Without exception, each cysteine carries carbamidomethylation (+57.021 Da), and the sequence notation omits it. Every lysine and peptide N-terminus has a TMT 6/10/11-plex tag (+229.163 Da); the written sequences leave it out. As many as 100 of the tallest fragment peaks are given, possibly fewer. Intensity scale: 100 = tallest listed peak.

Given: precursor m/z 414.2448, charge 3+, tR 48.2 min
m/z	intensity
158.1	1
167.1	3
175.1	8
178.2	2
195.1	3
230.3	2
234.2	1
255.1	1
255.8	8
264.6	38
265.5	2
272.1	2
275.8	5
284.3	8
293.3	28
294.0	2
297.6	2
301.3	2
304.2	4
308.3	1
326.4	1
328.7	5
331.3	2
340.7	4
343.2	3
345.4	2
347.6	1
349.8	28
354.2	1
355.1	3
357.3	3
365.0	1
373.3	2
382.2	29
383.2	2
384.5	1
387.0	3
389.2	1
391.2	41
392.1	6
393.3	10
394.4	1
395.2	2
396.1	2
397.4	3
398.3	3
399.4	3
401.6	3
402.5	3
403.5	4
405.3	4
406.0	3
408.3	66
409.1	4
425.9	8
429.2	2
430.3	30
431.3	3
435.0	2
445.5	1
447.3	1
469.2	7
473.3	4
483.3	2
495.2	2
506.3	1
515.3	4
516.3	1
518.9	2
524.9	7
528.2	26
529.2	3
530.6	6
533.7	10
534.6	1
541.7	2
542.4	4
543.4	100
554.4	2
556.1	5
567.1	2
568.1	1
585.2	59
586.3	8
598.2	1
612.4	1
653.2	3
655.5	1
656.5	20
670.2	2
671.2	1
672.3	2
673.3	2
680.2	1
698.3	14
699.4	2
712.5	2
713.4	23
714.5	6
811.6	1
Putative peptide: TVILGHSER (99%)
Molecular formula: C51[13C]4H94N15[15N]O16 | Error: -1.0 ppm | Share of listed intensity explained: 72% | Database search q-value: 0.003 | Protein's organism: Paratrimastix pyriformis | Peptide ends: one end was not made by the enzyme | Order not shown by the fragments: T1-V2, S7-E8
Labelled peaks:
b3	543.4
prec-18(3+)	408.3
y5	585.2
y3	391.2
y4(2+)	264.6
b2	430.3
y6(2+)	349.8
y5(2+)	293.3
y4	528.2
b5	713.4
b4	656.5
y6	698.3
b8(2+)	533.7
y5-18(2+)	284.3
y4-18(2+)	255.8
y1	175.1
y5 isotope	586.3
b5 isotope	714.5
y3 isotope	392.1
b4(2+)	328.7
a3	515.3
y4 isotope	529.2
b2 isotope	431.3
y6 isotope	699.4

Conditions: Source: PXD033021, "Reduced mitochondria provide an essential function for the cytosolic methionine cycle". organism=Paratrimastix pyriformis. Sample conditions: material: cells; tmt channels: differential centrifugation subcellular fractions (LOPIT). The digestion used trypsin. Acquisition: CID on Orbitrap Fusion. Low-resolution MS/MS; allow 0.5 m/z on fragment masses.